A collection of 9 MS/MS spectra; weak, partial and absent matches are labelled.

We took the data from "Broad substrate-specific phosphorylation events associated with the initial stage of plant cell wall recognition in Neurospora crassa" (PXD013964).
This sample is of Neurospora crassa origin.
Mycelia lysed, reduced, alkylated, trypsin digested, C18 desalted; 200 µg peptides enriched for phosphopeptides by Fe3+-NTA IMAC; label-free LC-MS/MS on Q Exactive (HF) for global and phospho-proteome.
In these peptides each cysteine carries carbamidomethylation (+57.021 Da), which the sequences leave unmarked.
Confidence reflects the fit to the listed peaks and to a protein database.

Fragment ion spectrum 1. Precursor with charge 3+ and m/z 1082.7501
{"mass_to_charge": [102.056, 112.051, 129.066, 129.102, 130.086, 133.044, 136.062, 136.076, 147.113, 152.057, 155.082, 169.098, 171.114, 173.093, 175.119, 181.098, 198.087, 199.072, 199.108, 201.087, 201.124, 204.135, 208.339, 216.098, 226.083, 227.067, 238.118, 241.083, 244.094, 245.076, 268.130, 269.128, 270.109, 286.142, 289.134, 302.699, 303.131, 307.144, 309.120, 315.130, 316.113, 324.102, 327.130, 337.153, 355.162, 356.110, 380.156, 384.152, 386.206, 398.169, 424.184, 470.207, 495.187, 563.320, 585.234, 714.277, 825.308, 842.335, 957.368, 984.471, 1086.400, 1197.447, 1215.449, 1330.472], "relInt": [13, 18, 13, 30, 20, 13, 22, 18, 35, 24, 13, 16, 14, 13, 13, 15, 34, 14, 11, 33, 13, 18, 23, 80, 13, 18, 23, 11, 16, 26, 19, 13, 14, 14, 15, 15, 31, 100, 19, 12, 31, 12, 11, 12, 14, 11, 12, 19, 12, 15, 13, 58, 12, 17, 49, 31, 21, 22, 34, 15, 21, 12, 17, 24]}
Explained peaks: none
Putative peptide: no confident match

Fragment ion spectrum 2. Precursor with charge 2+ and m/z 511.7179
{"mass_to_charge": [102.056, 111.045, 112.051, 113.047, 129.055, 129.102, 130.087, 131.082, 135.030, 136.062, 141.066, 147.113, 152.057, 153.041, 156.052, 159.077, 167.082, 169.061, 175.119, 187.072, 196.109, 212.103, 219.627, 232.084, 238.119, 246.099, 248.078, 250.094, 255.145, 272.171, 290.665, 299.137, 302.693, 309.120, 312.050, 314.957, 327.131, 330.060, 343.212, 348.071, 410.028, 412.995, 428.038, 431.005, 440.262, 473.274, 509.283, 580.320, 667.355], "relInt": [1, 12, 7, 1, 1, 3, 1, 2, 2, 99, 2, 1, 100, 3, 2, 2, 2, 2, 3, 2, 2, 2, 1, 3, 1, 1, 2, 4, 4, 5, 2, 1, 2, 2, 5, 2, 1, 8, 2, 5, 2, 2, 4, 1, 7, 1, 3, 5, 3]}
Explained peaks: none
Putative peptide: unidentified

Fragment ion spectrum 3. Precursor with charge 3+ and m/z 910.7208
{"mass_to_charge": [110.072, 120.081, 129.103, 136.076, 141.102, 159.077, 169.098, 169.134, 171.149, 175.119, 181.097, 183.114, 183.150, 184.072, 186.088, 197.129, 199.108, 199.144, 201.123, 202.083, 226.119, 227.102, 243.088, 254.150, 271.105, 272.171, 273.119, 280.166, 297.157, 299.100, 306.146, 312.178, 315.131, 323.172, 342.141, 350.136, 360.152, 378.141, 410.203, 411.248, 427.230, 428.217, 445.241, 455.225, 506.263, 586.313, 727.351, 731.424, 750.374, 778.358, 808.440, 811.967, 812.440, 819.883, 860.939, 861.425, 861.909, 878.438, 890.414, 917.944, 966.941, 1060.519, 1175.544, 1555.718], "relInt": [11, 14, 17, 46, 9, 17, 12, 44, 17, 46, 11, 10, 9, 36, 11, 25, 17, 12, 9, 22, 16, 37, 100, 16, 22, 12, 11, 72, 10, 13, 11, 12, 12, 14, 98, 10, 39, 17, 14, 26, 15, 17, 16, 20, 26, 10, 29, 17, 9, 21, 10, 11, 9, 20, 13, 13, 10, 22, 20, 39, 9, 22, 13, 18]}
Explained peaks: none
Putative peptide: no peptide assigned

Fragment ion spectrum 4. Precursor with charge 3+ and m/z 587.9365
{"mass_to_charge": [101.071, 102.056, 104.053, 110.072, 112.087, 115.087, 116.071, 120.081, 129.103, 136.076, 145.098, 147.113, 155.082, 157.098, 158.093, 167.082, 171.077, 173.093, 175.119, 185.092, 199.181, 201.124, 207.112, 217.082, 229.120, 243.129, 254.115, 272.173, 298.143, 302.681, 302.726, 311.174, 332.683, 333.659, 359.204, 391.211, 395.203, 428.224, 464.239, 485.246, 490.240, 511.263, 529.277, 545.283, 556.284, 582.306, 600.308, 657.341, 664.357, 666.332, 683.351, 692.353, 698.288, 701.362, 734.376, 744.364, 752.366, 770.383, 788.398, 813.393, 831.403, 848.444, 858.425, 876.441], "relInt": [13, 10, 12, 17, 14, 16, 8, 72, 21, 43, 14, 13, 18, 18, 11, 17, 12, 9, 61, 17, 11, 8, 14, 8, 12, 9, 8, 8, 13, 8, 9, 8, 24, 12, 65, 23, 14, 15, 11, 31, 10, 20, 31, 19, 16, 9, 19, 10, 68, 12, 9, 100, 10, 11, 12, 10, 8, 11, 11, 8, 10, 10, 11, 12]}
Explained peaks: imm. R-NH3 (112.09) | imm. F (120.08) | imm. Y (136.08) | TA-CO internal (145.10) | PG internal (155.08) | PS-CO internal (157.10) | y1-NH3 (158.09) | PS-H2O internal (167.08) | TA internal (173.09) | y1 (175.12) | PS internal (185.09) | a2 (207.11) | y3 (359.20) | b3 (391.21) | b7++ (395.20) | y4-H3PO4 (428.22) | y5-H3PO4 (529.28) | b5 (545.28) | y6-H3PO4 (600.31) | a6 (664.36) | b6 (692.35) | y6 (698.29) | y7-H3PO4 (701.36) | y8-H3PO4 (788.40) | a8 (848.44) | b8-H2O (858.43) | b8 (876.44)
Putative peptide: YARPGFPSSTATS(ph)PSR, probability 0.98
Calculated mass: 1760.7883 Da; Backbone bonds with an ion: 8 of 15; Order not shown by the fragments: Y1-R3, P4-G5, S9-T10, A11-S13, P14-S15

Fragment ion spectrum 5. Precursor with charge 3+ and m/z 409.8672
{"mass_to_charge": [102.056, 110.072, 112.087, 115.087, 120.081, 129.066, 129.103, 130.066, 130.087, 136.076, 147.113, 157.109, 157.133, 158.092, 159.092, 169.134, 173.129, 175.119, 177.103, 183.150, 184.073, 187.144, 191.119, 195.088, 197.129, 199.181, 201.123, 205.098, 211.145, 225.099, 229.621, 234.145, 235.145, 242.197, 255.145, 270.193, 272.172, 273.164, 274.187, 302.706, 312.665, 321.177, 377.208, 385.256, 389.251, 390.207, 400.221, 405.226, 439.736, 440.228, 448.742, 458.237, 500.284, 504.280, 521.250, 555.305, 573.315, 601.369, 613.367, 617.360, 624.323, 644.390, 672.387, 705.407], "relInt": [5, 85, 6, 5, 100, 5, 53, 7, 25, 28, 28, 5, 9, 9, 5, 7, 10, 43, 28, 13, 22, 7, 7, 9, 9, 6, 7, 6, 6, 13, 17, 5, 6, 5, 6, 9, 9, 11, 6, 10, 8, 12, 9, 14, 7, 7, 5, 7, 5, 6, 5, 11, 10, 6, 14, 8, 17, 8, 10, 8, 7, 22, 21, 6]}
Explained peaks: imm. H (110.07) | imm. R-NH3 (112.09) | imm. F (120.08) | y1-H2O (129.10) | y1-NH3 (130.09) | y1 (147.11) | HS internal (225.10) | y4++ (229.62) | y2 (234.15) | a2 (242.20) | b2 (270.19) | y3 (321.18) | prec-H3PO4+++ (377.21) | b7-H3PO4++ (405.23) | y4-H2O (440.23) | b8-H3PO4++ (448.74) | y4 (458.24) | b5-H3PO4 (573.32) | b6-H3PO4 (672.39)
Putative peptide: RIFSS(ph)VHSSK, probability 0.60 or RIFS(ph)SVHSSK, probability 0.35

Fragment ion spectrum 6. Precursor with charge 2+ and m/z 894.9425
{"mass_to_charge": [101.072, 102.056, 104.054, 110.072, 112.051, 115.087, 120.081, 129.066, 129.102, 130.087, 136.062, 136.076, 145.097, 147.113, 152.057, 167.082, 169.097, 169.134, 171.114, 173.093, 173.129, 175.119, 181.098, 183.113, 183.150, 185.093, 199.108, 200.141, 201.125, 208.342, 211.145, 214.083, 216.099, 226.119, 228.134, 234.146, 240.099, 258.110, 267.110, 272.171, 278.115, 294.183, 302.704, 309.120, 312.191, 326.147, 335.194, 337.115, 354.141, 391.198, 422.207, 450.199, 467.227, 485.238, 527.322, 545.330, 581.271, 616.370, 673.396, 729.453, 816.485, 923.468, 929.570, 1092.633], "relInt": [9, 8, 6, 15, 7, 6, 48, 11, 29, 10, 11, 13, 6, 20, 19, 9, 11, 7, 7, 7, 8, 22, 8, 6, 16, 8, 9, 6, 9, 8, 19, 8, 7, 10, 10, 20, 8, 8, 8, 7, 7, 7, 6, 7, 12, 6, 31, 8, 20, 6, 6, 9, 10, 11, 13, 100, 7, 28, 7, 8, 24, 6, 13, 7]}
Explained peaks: y1-H2O (129.10) | y1-NH3 (130.09) | imm. Y (136.08) | y1 (147.11) | y2 (234.15) | b3-H3PO4 (258.11) | PLT-H2O internal (294.18) | PLT internal (312.19) | y3 (335.19) | LNY internal (391.20) | b5-H3PO4 (485.24) | y5-H2O (527.32) | y5 (545.33) | y6 (616.37) | y7 (729.45) | y8 (816.49) | y9 (929.57) | y10 (1092.63)
Putative peptide: SS(ph)TNLNYLSLAPLTSK, probability 0.40 or S(ph)STNLNYLSLAPLTSK, probability 0.35 or SST(ph)NLNYLSLAPLTSK, probability 0.25

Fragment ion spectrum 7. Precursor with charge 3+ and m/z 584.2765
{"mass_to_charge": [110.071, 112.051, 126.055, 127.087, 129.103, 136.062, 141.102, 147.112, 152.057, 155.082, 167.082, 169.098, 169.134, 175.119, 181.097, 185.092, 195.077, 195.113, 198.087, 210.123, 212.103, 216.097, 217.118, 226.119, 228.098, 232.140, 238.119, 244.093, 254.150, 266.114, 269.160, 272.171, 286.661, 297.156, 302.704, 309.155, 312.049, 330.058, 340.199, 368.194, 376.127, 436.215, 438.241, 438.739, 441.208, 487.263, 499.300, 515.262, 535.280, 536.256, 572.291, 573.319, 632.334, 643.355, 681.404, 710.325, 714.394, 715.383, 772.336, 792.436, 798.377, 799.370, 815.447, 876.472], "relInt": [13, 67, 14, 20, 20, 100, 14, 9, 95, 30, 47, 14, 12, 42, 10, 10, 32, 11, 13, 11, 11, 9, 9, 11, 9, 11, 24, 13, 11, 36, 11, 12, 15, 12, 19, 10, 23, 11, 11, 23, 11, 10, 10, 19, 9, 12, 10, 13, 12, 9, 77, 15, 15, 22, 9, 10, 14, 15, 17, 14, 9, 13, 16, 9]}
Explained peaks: none
Putative peptide: unidentified

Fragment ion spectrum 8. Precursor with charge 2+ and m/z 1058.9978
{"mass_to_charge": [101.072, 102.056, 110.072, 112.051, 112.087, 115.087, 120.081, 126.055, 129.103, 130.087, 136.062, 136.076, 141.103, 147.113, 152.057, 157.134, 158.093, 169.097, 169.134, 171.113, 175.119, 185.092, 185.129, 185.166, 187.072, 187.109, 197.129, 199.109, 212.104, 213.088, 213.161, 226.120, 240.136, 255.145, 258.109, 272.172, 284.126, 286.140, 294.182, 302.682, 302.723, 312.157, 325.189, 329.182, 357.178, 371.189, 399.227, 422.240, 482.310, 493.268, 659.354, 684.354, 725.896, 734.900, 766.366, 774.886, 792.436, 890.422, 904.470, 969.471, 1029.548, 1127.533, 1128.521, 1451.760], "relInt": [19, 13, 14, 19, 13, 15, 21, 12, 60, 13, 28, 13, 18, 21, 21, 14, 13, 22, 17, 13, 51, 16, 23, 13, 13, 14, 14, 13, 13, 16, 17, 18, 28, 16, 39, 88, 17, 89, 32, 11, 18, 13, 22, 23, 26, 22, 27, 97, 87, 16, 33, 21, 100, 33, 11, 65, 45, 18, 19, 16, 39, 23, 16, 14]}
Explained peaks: none
Putative peptide: none found

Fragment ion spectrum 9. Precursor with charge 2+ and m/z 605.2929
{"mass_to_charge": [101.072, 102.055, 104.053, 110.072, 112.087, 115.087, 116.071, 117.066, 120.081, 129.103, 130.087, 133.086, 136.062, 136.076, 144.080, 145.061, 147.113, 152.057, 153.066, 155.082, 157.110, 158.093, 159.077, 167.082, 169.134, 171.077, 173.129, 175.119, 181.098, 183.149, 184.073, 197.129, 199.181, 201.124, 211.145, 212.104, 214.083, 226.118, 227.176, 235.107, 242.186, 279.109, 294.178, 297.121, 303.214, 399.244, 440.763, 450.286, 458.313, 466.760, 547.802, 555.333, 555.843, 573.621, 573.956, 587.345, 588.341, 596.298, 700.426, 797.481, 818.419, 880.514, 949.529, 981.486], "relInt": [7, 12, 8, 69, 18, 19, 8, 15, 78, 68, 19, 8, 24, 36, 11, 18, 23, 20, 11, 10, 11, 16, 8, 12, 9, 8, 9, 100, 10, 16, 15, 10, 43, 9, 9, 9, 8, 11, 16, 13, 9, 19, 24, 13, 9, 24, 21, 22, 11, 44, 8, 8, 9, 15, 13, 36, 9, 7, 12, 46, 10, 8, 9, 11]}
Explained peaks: imm. H (110.07) | imm. R-NH3 (112.09) | a2 (117.07) | imm. F (120.08) | b2 (145.06) | y1-H2O (157.11) | y1-NH3 (158.09) | y1 (175.12) | PL-CO internal (183.15) | PL internal (211.15) | b3-H2O (214.08) | y2 (303.21) | y6++ (399.24) | y7-H3PO4++ (440.76) | y3 (450.29) | y4 (587.35) | y4 13C (588.34) | y5 (700.43) | y6 (797.48) | y7-H3PO4 (880.51)
Putative peptide: GSST(ph)PLHFKR, probability 0.95
Calculated mass: 1208.5703 Da; Backbone bonds with an ion: 7 of 9; Order not shown by the fragments: G1-S2, S3-T4